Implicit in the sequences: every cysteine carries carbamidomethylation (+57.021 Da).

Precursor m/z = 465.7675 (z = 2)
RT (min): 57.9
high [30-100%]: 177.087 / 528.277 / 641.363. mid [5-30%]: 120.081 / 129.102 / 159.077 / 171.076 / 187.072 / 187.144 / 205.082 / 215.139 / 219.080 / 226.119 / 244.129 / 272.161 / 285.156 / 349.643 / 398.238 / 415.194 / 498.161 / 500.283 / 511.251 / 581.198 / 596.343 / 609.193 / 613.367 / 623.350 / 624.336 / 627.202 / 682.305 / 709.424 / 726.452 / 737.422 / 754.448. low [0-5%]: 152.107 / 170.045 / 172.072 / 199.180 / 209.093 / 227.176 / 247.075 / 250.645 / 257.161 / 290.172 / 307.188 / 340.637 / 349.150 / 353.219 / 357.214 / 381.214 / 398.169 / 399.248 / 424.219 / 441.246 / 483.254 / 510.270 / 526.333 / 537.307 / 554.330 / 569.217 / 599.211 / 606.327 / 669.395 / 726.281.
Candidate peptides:
* DKGNLLLTG (confidence 0.99)
Modified residues: none | Chemical formula: C40H71N11O14 | Theoretical neutral mass: 929.5182 Da | Mass error: +2.4 ppm | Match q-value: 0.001
Fragment assignments:
* 177.087 = y2
* 290.172 = y3
* 244.129 = b2
* 415.194 = b4
* 528.277 = b5
* 641.363 = b6
* 754.448 = b7
* 159.077 = y2-H2O
* 272.161 = y3-H2O
* 669.395 = y7-H2O
* 399.248 = y8-H2O++
* 226.119 = b2-H2O
* 398.169 = b4-NH3
* 510.270 = b5-H2O
* 511.251 = b5-NH3
* 623.350 = b6-H2O
* 624.336 = b6-NH3
* 737.422 = b7-NH3
* 500.283 = a5
* 613.367 = a6
* 726.452 = a7
* 172.072 = internal GN
* 187.144 = internal LT-CO
* 199.180 = internal LL-CO
* 215.139 = internal LT
* 227.176 = internal LL
* 285.156 = internal GNL
* 398.238 = internal GNLL

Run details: The digest was prepared with Asp-N. Which instrument and fragmentation? Orbitrap Exploris 480 and HCD.